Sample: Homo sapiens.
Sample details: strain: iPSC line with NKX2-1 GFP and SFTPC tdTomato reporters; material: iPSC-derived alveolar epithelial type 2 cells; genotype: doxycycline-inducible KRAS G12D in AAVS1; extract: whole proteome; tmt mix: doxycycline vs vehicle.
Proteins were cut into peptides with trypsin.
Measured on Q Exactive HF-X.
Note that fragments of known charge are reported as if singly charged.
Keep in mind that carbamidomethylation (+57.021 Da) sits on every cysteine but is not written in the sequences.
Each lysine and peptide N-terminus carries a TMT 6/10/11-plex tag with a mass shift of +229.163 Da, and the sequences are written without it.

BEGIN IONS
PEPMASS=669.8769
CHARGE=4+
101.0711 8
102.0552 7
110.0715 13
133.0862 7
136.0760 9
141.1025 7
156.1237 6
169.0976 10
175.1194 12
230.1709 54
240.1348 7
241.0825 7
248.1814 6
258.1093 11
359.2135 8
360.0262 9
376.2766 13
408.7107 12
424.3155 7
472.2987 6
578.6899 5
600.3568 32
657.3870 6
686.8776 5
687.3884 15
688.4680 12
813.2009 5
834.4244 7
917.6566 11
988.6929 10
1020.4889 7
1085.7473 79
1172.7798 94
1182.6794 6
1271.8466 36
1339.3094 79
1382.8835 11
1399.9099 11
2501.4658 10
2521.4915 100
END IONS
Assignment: ELQSM[+15.9949]ADQEQVSPAAIKK [99%]
Calculated mass: 2675.4773 Da; Cleavages seen: 13 of 17; Protein: Pyrroline-5-carboxylate reductase 1, mitochondrial (PYCR1, P32322); Protein positions: 267-284; Residues the ladder does not order: A6-D7, Q8-E9, A15-K17
Ions assigned: 101.0711 imm Q | 102.0552 imm E | 141.1025 int(PA-28) | 169.0976 int(PA) | 230.1709 tag ion | 240.1348 int(PAA) | 258.1093 int(QE) | 359.2135 b1 | 376.2766 y1 | 472.2987 b2 | 600.3568 b3 | 687.3884 b4 | 834.4244 b5 | 917.6566 y4 | 988.6929 y5 | 1020.4889 b7 | 1085.7473 y6 | 1172.7798 y7 | 1271.8466 y8 | 1382.8835 y9-17 | 1399.9099 y9